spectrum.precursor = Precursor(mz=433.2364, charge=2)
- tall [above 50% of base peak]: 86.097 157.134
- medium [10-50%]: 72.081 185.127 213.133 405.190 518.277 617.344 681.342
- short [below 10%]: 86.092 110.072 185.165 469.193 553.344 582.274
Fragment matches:
- 469.19: y3 +M[Oxidation]M[Oxidation]R
- 582.27: y4 +L
- 681.34: y5 +V
- 185.13: b2 +AI
- 405.19: y3-CH4SO
- 518.28: y4-CH4SO
- 617.34: y5-CH4SO
- 157.13: a2
- 72.08: imm(V)
- 86.10: imm(L/I)
Assignment: AIVLM[Oxidation]M[Oxidation]R [99%]
PTMs: oxidation on M5 and oxidation on M6 | Chemical formula: C36H68N10O10S2 | Calculated mass: 864.4561 Da | Precursor error: +2.4 ppm | Share of listed intensity explained: 87% | Bonds covered: 3 of 6 | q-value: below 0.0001 | Precursor neutral mass: 864.458 Da | Stretches of unproven order: A1-I2, M5-R7

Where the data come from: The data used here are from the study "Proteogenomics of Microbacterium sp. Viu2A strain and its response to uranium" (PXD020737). The origin of the sample is Microbacterium sp. The sample: strain: Viu2A. Proteins were subjected to digestion with trypsin. These spectra were measured on Q Exactive HF.